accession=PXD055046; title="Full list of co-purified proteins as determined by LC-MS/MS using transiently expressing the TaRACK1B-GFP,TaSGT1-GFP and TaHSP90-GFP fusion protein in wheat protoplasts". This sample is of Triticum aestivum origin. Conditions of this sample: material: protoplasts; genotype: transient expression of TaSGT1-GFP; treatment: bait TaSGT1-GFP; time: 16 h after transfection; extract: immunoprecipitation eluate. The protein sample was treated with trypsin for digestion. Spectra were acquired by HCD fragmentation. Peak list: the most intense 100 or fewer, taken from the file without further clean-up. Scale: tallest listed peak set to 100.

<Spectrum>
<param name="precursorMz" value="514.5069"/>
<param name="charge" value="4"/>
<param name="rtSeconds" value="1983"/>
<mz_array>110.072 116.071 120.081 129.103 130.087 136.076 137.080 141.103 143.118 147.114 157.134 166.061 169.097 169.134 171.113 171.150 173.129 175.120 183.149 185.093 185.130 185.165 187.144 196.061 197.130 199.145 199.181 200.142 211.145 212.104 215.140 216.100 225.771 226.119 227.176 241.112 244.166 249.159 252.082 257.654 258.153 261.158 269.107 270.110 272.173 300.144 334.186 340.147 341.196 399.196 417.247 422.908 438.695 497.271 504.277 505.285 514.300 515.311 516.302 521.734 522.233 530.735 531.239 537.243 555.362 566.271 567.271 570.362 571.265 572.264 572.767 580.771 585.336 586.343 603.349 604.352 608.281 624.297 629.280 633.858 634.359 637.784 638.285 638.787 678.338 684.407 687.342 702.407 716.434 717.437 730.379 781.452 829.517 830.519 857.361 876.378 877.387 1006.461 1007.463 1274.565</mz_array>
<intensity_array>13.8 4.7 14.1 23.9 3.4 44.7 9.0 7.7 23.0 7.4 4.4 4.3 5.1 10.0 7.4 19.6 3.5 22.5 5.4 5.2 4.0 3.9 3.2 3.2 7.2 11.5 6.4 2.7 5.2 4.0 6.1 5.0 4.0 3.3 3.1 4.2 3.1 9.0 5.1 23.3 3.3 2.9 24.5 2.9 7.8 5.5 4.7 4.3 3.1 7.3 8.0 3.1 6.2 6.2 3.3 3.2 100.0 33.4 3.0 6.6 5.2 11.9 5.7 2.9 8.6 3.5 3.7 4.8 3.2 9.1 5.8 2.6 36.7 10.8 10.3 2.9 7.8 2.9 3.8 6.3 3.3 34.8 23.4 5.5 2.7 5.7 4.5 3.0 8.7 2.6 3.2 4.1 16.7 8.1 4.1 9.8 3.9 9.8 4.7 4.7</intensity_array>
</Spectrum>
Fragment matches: 175.12 y1 +R, 417.25 y3 +LE, 257.65 y4 2+ +P, 585.34 y5 +A, 684.41 y6 +V, 781.45 y7 +P, 269.11 b2 +MH, 340.15 b3 +A, 567.27 b5 +NL, 624.30 b6 +G, 876.38 b8 +HD, 438.70 b8 2+, 530.74 b10 2+ +PS, 1274.57 b12 +VD, 637.78 b12 2+, 497.27 y4-NH3, 521.73 b10-H2O 2+, 571.27 b11-H2O 2+, 629.28 b12-NH3 2+, 241.11 a2, 110.07 immonium H, 258.15 y4 2+ iso1, 270.11 b2 iso1, 522.23 b10-H2O 2+ iso1, 531.24 b10 2+ iso1, 586.34 y5 iso1, 638.29 b12 2+ iso1, 638.79 b12 2+ iso2, 877.39 b8 iso1
What it could be: {"MHANLGHDPSVDPVAPLER": "firm, 99%"}
Molecular formula: C88H139N27O28S | Error: -0.9 ppm | Cleavages seen: 12 of 18 | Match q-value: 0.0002 | Measured neutral mass: 2053.998 Da | Residues the ladder does not order: M1-H2, N4-L5, H7-D8, P9-S10, V11-D12, L17-E18